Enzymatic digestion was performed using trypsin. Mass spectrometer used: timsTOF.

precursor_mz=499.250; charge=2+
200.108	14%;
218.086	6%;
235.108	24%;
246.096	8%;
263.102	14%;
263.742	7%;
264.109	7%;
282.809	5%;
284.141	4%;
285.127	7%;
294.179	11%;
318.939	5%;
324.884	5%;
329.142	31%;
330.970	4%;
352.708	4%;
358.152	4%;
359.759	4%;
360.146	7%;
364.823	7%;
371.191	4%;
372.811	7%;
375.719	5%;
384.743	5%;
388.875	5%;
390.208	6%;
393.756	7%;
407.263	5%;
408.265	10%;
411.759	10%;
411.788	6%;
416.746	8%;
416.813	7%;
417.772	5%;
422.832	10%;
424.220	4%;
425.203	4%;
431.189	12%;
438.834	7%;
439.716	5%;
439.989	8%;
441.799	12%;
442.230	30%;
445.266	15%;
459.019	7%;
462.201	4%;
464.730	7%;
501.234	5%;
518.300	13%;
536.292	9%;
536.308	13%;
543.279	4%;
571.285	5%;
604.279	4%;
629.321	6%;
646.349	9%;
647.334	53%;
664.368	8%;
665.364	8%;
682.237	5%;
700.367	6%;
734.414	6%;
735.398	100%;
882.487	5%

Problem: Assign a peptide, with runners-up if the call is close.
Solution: DFAQELFK [secure]

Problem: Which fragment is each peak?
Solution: 735.398 (y6), 647.334 (y5-NH3), 442.230 (int. AQEL), 235.108 (a2), 263.102 (b2), 536.308 (y4), 518.300 (y4-H2O), 294.179 (y2), 646.349 (y5-H2O), 664.368 (y5), 407.263 (y3), 882.487 (y7), 462.201 (b4), 371.191 (int. QEL)

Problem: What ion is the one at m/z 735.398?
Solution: m/z: 735.398 | Ion: y6 | Description: the last 6 residues (AQELFK), charge 1+